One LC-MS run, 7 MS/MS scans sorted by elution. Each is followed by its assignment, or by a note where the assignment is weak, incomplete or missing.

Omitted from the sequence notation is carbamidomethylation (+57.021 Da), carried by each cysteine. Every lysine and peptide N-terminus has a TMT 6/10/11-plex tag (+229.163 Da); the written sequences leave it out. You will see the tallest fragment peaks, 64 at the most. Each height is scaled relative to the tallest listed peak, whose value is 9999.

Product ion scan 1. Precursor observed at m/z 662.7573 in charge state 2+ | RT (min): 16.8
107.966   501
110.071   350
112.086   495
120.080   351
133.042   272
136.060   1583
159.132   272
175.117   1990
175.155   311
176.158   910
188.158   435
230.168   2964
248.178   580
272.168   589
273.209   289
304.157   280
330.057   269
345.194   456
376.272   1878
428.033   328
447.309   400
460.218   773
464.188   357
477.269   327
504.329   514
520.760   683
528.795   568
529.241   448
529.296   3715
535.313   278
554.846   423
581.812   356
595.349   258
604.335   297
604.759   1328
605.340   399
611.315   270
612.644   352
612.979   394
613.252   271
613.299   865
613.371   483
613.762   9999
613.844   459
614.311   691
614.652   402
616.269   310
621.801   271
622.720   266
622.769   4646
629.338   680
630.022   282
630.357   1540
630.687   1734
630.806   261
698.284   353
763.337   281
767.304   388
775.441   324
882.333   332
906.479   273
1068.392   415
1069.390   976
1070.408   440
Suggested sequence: DDS[+79.9663]SFCER 98%
Peak identities:
ion	m/z
imm(R-NH3)	112.086
imm(F)	120.080
imm(C(cam))	133.042
y1	175.117
intact tag	230.168
y2	304.157
b1	345.194
b2	460.218
y3	464.188
b3-H3PO4	529.241
precursor-H3PO4++	613.762
b4-H3PO4	616.269
y5	698.284
b5-H3PO4	763.337
y6-H3PO4	767.304
y7-H3PO4	882.333

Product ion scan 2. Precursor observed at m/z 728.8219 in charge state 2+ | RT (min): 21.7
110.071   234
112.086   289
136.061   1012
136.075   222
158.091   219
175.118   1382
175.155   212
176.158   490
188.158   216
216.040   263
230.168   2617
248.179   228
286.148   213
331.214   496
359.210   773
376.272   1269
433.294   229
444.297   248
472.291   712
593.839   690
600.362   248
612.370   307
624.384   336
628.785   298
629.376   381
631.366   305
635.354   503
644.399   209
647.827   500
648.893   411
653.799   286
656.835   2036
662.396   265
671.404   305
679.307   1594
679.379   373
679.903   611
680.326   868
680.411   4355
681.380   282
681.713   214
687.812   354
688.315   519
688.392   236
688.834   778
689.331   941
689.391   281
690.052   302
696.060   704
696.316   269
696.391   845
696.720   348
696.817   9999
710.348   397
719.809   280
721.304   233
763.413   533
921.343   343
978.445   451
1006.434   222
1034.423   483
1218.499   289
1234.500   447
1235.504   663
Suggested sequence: EIYQY[+79.9663]M[+15.9949]ER 90%
Peak identities:
ion	m/z
imm(R-NH3)	112.086
imm(Y)	136.075
y1-NH3	158.091
y1	175.118
imm(Y(ph))	216.040
intact tag	230.168
y2-H2O	286.148
a1	331.214
b1	359.210
a2	444.297
b2	472.291
b3	635.354
precursor-CH4SO++	696.817
precursor-H2O++	719.809
b4	763.413
y6-CH4SO	921.343
a5	978.445
b5	1006.434
y7-CH4SO	1034.423

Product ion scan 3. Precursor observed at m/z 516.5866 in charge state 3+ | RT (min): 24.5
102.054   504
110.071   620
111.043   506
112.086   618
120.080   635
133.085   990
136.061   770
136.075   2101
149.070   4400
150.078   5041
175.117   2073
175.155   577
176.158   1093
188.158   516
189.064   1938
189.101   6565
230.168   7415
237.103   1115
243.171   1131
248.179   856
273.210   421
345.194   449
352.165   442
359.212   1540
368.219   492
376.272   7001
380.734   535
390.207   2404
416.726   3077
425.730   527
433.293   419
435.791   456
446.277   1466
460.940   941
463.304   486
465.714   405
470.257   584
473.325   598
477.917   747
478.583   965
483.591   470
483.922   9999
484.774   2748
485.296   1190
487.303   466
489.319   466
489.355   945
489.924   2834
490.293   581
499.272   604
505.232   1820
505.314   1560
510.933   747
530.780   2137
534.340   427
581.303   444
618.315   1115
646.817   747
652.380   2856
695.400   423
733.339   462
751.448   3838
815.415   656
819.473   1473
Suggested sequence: VRYS[+79.9663]DIDTNR 99%
Peak identities:
ion	m/z
imm(R-NH3)	112.086
imm(Y)	136.075
y1	175.117
intact tag	230.168
b2++	243.171
b4-H3PO4++	359.212
y3	390.207
b5-H3PO4++	416.726
b5++	465.714
precursor-H3PO4+++	483.922
y4	505.232
b7-H3PO4++	530.780
b8-H3PO4++	581.303
y5	618.315
y6	733.339

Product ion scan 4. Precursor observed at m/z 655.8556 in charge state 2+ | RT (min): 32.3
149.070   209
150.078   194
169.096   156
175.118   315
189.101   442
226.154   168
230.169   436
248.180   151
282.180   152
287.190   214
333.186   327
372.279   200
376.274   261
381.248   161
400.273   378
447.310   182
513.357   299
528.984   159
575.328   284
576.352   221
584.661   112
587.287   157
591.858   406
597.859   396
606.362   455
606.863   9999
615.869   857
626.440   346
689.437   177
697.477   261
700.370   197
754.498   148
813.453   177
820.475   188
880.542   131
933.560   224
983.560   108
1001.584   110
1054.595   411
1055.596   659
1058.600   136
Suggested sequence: GIILAGGS[+79.9663]GTR 98%
Peak identities:
ion	m/z
y1	175.118
intact tag	230.169
b1	287.190
y3	333.186
a2	372.279
b2	400.273
b3	513.357
y7-H3PO4	587.287
precursor-H3PO4++	606.863
b4	626.440
b5	697.477
y8-H3PO4	700.370
b6	754.498
y9-H3PO4	813.453
b8-H3PO4	880.542

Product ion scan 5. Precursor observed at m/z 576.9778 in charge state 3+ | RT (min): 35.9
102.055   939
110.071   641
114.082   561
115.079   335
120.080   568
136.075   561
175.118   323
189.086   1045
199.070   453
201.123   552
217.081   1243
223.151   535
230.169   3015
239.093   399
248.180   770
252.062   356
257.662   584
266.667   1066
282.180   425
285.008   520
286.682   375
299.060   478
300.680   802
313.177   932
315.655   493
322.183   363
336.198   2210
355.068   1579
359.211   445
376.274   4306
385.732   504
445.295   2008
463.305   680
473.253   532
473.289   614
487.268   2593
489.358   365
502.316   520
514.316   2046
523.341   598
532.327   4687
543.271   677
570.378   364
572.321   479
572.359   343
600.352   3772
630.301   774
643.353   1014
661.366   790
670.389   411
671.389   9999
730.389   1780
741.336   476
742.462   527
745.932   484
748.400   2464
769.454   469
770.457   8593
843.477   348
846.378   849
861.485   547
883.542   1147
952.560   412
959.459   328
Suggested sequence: EQIAVLSESS[+79.9663]K 98%
Peak identities:
ion	m/z
imm(E)	102.055
internal SE-CO	189.086
internal SE-H2O	199.070
internal LS	201.123
internal SE	217.081
y2-H3PO4++	223.151
intact tag	230.169
y3-H3PO4++	266.667
y3++	315.655
b1	359.211
y1	376.274
y2-H3PO4	445.295
b2	487.268
y3-H3PO4	532.327
y2	543.271
a3	572.359
b3	600.352
y3	630.301
y4-H3PO4	661.366
b4	671.389
y4-H2O	741.336
a5	742.462
y5-H3PO4	748.400
b5	770.457
y5	846.378
y6-H3PO4	861.485
b6	883.542
b7-H2O	952.560
y6	959.459

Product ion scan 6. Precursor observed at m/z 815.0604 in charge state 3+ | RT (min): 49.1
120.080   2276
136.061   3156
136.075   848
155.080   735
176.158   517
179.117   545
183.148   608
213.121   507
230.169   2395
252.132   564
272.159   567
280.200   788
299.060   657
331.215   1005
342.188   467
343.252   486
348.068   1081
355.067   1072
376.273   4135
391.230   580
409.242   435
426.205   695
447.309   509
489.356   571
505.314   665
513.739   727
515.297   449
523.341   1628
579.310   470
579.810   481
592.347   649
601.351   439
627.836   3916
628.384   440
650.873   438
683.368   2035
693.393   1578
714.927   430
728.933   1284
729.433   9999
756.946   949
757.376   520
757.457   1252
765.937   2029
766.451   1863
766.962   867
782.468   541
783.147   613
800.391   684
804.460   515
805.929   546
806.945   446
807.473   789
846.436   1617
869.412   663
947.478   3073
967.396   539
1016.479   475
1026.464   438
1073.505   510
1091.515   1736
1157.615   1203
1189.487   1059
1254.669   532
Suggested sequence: TPSS[+79.9663]SESFGPPITYCFK 50%; TPSSS[+79.9663]ESFGPPITYCFK 40%
The fragments leave the site open.
Peak identities for the leading candidate:
ion	m/z
imm(F)	120.080
imm(Y)	136.075
intact tag	230.169
internal GPP	252.132
b1	331.215
y3++	342.188
y1	376.273
internal PPIT	409.242
b3	515.297
y2	523.341
y7++	579.310
y7++ 13C	579.810
y8++	627.836
y3	683.368
b6-H3PO4	800.391
y4	846.436
y5	947.478
b7-H2O	967.396
b9-H3PO4	1091.515
y7	1157.615
b9	1189.487
y8	1254.669

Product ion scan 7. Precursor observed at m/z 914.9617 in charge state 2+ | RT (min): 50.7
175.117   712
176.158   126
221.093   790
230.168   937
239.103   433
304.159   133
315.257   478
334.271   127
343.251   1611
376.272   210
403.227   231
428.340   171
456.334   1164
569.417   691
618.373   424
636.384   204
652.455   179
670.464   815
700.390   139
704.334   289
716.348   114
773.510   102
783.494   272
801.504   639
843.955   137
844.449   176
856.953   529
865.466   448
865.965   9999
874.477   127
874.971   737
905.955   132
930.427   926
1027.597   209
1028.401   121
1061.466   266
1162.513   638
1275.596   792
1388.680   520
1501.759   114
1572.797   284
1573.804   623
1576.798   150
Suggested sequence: LILTMPET[+79.9663]MSVER 50%; LILTMPETMS[+79.9663]VER 50%
The fragments leave the site open.
Peak identities for the leading candidate:
ion	m/z
y1	175.117
intact tag	230.168
y2	304.159
a1	315.257
b1	343.251
y3	403.227
a2	428.340
b2	456.334
b3	569.417
b4-H2O	652.455
b4	670.464
y6-H3PO4	704.334
a5	773.510
b5-H2O	783.494
b5	801.504
precursor-H3PO4++	865.965
precursor-H2O++	905.955
y8-H3PO4	930.427
b7	1027.597
y8	1028.401
y9-H3PO4	1061.466
y10-H3PO4	1162.513
y11-H3PO4	1275.596
y12-H3PO4	1388.680

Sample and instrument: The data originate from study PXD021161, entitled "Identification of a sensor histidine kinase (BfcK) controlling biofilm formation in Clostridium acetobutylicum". Sample source (organism): Clostridium acetobutylicum. Phosphoproteomic comparison of Clostridium acetobutylicum strains, including a histidine kinase (bfcK) disruptant that loses biofilm formation, grown in P2 medium. Cells were sampled at 12 h (exponential) and 36 h (solventogenesis) and analysed by TMT-labelled proteomics and phosphoproteomics. Recorded for this sample: medium: P2 fermentation medium. Digestion: trypsin. Mass spectrometer: Q Exactive. Fragmentation method: HCD.